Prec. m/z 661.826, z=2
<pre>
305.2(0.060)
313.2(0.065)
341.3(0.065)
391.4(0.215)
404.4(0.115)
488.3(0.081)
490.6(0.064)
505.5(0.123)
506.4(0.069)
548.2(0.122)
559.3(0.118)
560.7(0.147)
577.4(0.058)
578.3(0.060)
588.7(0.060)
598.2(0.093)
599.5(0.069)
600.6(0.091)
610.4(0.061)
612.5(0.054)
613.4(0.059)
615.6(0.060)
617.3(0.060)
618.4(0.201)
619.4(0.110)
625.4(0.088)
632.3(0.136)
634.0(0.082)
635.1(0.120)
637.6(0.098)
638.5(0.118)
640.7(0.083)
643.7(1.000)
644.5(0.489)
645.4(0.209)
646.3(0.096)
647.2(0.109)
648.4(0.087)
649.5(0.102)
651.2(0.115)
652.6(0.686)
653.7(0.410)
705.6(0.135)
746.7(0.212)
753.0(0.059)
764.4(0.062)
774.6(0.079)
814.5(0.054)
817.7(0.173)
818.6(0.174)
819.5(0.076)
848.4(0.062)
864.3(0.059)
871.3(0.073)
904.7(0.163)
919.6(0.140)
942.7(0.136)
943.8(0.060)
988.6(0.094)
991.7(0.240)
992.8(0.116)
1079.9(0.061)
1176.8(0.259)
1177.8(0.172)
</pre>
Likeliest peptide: DSESSAQLTSGLK
Confidence: almost certain, 99%
Not ruled out: n/a
PTMs: none
Elemental formula: C53H91N15O24
Calculated mass: 1321.6361 Da
Matched intensity: 40%
Bonds covered: 8 of 12
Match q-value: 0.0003
What each peak is: 391.4: a4 | 404.4: y4 | 488.3: b5-H2O | 505.5: y5 | 506.4: b5 | 559.3: b6-H2O | 577.4: b6 | 600.6: y6-H2O | 618.4: y6 | 652.6: precursor-H2O^2 | 746.7: y7 | 817.7: y8 | 818.6: b8 | 819.5: b8+i | 904.7: y9 | 919.6: b9 | 988.6: b10-H2O | 991.7: y10 | 992.8: y10+i | 1176.8: b12 | 1177.8: b12+i

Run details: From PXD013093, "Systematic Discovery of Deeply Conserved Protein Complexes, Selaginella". Organism(s): Selaginella moellendorffii. Sample conditions: run type: fraction series; material: green tissue; extract: native protein extract, size exclusion chromatography; fraction: SEC fraction 06. Cleavage enzyme: trypsin. Measured on Orbitrap Fusion Lumos. Fragment masses are of low resolution, good to about 0.5 m/z.